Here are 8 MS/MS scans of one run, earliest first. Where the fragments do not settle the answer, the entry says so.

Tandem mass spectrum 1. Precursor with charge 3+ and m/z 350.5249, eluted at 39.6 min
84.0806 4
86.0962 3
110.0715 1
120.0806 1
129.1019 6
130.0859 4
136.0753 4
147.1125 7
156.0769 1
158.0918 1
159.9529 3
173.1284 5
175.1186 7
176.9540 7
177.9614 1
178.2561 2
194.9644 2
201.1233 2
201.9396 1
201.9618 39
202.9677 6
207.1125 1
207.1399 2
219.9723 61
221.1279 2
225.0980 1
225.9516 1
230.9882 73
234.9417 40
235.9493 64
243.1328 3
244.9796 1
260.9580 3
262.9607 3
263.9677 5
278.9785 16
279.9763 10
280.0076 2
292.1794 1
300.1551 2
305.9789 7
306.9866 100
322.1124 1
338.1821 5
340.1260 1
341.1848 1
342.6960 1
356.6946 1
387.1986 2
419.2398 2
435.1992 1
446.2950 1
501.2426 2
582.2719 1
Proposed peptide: RRGDNLYR (confidence 0.90)
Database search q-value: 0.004; Measured neutral mass: 1048.553 Da
Peak assignments:
86.0962: immonium L/I
136.0753: immonium Y
158.0918: y_1-NH3
175.1186: y_1
243.1328: b_4++
300.1551: b_5++
338.1821: y_2
356.6946: b_6++
582.2719: b_5-NH3

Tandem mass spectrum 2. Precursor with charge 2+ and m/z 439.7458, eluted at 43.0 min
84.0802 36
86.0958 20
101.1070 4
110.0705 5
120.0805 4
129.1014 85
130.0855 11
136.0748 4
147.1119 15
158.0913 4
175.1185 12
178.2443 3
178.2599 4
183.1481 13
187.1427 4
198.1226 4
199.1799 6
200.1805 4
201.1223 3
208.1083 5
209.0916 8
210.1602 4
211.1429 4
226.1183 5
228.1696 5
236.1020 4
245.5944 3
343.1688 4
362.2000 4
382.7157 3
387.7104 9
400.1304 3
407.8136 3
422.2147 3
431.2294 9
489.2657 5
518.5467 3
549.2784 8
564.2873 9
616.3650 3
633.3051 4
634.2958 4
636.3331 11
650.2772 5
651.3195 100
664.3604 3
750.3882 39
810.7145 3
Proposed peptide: KVSGFNAR (confidence 0.99)
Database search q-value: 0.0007; Measured neutral mass: 877.477 Da
Peak assignments:
84.0802: immonium K-NH3
101.1070: a_1
120.0805: immonium F
158.0913: y_1-NH3
175.1185: y_1
210.1602: b_2-H2O
211.1429: b_2-NH3
228.1696: b_2
343.1688: y_3-NH3
431.2294: precursor-NH3++
564.2873: y_5
633.3051: y_6-H2O
634.2958: y_6-NH3
651.3195: y_6
750.3882: y_7

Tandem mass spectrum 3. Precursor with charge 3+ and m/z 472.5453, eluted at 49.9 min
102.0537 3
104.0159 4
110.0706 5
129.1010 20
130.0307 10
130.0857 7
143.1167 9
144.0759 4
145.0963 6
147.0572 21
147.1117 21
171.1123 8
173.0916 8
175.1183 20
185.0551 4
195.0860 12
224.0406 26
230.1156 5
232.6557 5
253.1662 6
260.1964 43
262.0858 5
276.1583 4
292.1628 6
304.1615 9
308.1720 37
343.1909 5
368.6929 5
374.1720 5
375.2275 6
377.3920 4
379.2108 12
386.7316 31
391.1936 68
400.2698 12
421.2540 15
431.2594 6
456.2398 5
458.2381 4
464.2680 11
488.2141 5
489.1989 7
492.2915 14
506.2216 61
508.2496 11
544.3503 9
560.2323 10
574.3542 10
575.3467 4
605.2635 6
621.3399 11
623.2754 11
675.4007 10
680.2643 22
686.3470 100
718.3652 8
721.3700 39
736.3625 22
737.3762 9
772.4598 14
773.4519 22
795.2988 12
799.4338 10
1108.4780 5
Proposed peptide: IGHLAEDC[+71.0371]DSER (confidence 0.90)
Measured neutral mass: 1414.614 Da
Peak assignments:
102.0537: immonium E
110.0706: immonium H
143.1167: a_2
171.1123: b_2
175.1183: y_1
304.1615: y_2
308.1720: b_3
374.1720: y_3-NH3
379.2108: int GHLA
391.1936: y_3
421.2540: b_4
488.2141: y_4-H2O
489.1989: y_4-NH3
492.2915: b_5
506.2216: y_4
621.3399: b_6
680.2643: y_5
718.3652: b_7-H2O
736.3625: b_7
795.2988: y_6
1108.4780: y_9

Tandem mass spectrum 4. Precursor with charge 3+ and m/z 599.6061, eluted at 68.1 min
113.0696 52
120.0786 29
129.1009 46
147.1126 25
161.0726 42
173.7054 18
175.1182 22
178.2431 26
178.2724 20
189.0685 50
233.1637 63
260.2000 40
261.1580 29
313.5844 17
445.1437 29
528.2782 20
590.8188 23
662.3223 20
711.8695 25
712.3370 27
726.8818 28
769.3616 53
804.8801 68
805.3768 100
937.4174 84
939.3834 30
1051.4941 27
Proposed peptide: GMADEEIDKTTC[+71.0371]GDLK (confidence 0.90)
Measured neutral mass: 1795.796 Da
Peak assignments:
129.1009: y_1-H2O
147.1126: y_1
161.0726: a_2
189.0685: b_2
260.2000: y_2
769.3616: y_13++
804.8801: y_14++
805.3768: y_14++ 13C
1051.4941: y_9

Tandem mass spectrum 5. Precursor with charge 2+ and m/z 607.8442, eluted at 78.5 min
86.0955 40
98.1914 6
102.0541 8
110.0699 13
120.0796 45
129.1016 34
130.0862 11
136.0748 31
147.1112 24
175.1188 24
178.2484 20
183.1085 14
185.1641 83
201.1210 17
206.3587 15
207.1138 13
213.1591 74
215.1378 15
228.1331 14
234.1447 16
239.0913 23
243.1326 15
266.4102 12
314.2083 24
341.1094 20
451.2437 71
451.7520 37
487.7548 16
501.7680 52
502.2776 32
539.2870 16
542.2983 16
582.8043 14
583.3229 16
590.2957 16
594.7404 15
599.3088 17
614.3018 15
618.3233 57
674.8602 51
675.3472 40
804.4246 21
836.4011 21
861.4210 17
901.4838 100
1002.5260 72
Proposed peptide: IVTPC[+71.0371]QELLK (confidence 0.90)
Measured neutral mass: 1213.674 Da
Peak assignments:
86.0955: immonium L/I
102.0541: immonium E
129.1016: y_1-H2O
130.0862: y_1-NH3
147.1112: y_1
185.1641: a_2
201.1210: int VT
213.1591: b_2
215.1378: int EL-CO
243.1326: int EL
314.2083: b_3
451.2437: y_7++
501.7680: y_8++
542.2983: y_9-H2O++
804.4246: y_6
901.4838: y_7
1002.5260: y_8

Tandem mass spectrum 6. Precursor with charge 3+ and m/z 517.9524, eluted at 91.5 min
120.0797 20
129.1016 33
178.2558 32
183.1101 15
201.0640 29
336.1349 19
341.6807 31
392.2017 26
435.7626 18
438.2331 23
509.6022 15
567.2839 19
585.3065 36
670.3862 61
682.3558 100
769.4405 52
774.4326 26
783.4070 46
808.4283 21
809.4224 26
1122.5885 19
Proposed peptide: LKGEELVTPFGSFK (confidence 0.90)
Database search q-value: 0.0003; Measured neutral mass: 1550.835 Da
Peak assignments:
120.0797: immonium F
129.1016: y_1-H2O
341.6807: y_6++
392.2017: y_7++
438.2331: y_4
567.2839: y_5-H2O
585.3065: y_5
670.3862: b_6
682.3558: y_6
769.4405: b_7
783.4070: y_7

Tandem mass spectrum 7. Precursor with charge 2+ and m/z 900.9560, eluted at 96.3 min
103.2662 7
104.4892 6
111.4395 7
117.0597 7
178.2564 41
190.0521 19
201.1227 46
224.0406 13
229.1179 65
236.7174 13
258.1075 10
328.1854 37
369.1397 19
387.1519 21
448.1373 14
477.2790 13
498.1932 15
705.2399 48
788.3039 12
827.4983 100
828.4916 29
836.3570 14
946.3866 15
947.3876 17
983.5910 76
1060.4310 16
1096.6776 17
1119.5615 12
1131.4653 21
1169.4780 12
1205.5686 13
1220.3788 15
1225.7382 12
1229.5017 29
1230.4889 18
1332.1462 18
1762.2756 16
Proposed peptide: (+42.01)-M(+15.99)EEQEIGVPAASLAGIK (confidence 0.90)
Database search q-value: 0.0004; Measured neutral mass: 1799.897 Da
Peak assignments:
190.0521: b_1
369.1397: int EEQ-H2O
387.1519: int EEQ
448.1373: b_3
705.2399: b_5
827.4983: y_9
983.5910: y_11
1096.6776: y_12
1225.7382: y_13

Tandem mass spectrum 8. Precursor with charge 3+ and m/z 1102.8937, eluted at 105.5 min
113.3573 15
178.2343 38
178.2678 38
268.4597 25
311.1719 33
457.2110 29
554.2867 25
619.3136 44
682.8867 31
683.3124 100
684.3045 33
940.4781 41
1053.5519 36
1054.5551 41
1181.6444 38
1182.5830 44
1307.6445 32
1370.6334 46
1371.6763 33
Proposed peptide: LPATEMSPLIQLSVGSQAISTGSGALNPEYM(+15.99)K (confidence 0.60)
Measured neutral mass: 3305.659 Da
Peak assignments:
457.2110: y_3
619.3136: y_5-CH4SO
683.3124: y_5
940.4781: b_9
1053.5519: b_10
1054.5551: b_10 13C
1181.6444: b_11
1370.6334: y_13

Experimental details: Sample conditions: organism: Saccharomyces cerevisiae. enzyme=trypsin. Fragment ions were generated by HCD.